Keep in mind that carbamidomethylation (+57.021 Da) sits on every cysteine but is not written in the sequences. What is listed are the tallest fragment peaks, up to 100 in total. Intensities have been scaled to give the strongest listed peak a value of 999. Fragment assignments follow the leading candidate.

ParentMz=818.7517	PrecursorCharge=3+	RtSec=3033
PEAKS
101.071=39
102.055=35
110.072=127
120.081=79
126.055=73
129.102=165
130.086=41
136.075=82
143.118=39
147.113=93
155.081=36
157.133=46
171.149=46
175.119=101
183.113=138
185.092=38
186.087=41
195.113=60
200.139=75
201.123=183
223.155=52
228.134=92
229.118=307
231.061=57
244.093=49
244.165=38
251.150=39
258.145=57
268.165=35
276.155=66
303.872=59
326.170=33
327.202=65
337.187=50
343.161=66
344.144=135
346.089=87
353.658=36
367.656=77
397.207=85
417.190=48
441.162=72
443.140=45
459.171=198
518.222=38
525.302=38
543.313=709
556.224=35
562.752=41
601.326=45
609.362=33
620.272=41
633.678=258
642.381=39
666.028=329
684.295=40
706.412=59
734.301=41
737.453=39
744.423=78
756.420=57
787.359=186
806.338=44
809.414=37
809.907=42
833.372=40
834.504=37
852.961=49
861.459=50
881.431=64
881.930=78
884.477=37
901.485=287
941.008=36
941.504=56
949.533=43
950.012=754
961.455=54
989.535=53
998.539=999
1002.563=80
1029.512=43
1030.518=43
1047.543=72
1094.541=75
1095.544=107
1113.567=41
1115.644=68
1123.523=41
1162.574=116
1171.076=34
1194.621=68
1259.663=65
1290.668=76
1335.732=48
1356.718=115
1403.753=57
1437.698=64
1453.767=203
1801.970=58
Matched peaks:
147.113 y1
276.155 y2
543.313 y5
642.381 y6
756.420 y7
884.477 y8
1047.543 y9
1162.574 y10
1290.668 y11
1403.753 y12
852.961 y15++
1801.970 y16
901.485 y16++
950.012 y17++
998.539 y18++
1113.567 y20++
1171.076 y21++
229.118 b2
344.144 b3
459.171 b4
556.224 b5
129.102 y1-H2O
130.086 y1-NH3
258.145 y2-H2O
525.302 y5-H2O
1030.518 y9-NH3
941.008 y17-H2O++
941.504 y17-NH3++
989.535 y18-H2O++
441.162 b4-H2O
201.123 a2
155.081 int. PG
185.092 int. PS
195.113 int. PP
231.061 int. DD
268.165 int. PGI
346.089 int. DDD
397.207 int. PGIE
443.140 int. DDDP
609.362 int. PPSTLL
101.071 immonium Q
102.055 immonium E
136.075 immonium Y
Peptide: LDDDPPPSTLLKDYQNVPGIEK (99%)
Chemical formula: C109H172N26O38 | Error: +0.3 ppm | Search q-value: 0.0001 | Source protein: Small ribosomal subunit protein uS15m (MRPS15, P82914) | Observed mass: 2453.233 Da | Order not shown by the fragments: S8-L10, P18-I20

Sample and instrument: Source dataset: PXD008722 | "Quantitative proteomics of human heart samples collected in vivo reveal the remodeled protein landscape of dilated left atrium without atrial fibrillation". The sample was obtained from Homo sapiens. Recorded for this sample: material: right atrium biopsy; clinical group: mitral valve regurgitation; fraction: 10. Proteins were proteolysed with trypsin. Spectra from Q Exactive, fragmentation method HCD.